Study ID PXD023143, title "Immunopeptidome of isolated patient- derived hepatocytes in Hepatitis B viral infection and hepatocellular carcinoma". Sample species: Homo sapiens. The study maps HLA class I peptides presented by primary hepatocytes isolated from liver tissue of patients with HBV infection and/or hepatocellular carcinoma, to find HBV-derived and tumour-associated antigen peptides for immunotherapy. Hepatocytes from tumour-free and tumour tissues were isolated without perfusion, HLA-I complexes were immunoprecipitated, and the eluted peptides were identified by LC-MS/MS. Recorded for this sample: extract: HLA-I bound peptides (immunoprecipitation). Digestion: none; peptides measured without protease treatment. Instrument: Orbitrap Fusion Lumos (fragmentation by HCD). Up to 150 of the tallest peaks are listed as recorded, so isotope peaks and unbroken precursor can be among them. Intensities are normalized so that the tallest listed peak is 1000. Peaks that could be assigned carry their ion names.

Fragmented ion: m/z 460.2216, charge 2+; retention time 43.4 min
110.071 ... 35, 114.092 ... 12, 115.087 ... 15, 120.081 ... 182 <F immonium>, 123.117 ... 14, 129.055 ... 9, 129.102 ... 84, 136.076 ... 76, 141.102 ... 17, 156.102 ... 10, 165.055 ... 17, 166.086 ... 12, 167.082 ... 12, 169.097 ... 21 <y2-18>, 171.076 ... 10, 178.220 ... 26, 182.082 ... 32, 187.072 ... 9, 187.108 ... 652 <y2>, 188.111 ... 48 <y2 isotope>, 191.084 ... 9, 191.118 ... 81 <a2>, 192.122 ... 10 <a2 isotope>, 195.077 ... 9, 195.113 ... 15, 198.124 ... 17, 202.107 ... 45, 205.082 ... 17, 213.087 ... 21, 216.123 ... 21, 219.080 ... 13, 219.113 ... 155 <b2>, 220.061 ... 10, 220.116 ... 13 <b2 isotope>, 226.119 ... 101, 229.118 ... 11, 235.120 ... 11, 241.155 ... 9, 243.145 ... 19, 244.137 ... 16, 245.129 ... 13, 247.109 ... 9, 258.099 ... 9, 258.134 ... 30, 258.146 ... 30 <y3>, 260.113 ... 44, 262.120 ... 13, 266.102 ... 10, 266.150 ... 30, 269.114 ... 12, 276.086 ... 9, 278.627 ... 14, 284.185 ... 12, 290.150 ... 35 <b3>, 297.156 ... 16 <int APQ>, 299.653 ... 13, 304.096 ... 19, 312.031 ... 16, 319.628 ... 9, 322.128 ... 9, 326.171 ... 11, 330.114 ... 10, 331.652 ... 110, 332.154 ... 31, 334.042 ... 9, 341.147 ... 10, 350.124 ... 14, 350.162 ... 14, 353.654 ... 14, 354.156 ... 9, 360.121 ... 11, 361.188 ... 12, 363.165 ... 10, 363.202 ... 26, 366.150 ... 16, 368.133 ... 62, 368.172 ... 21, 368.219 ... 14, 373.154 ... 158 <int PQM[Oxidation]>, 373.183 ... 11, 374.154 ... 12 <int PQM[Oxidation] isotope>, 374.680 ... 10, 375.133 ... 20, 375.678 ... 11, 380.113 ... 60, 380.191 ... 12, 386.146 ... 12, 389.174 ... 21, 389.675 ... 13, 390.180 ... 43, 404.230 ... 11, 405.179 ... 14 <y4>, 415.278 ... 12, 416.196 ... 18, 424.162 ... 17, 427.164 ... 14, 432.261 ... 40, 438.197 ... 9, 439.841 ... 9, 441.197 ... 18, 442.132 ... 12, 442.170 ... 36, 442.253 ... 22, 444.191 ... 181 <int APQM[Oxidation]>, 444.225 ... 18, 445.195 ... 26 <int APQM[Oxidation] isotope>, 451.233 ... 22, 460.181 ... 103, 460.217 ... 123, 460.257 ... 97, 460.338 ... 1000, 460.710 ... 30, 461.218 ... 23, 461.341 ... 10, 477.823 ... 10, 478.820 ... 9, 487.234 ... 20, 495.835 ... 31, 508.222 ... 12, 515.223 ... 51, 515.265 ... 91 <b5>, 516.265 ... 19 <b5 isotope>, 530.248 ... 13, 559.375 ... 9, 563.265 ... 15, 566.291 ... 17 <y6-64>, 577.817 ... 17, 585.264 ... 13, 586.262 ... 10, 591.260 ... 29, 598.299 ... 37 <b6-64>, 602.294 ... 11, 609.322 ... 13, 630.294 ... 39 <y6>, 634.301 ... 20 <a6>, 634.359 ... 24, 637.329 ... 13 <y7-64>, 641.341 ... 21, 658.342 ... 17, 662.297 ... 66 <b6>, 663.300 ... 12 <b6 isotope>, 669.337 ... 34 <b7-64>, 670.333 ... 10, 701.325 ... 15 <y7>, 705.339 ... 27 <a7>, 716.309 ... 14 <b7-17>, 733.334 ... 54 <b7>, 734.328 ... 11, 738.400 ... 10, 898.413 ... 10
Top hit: FAAPQM[Oxidation]APA
Match probability: 99%
PTMs: oxidation on M6; Matched intensity: 37%; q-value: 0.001; From protein: Arf-GAP domain and FG repeat-containing protein 2 (AGFG2, O95081); Position in protein: 234-242; Species: Homo sapiens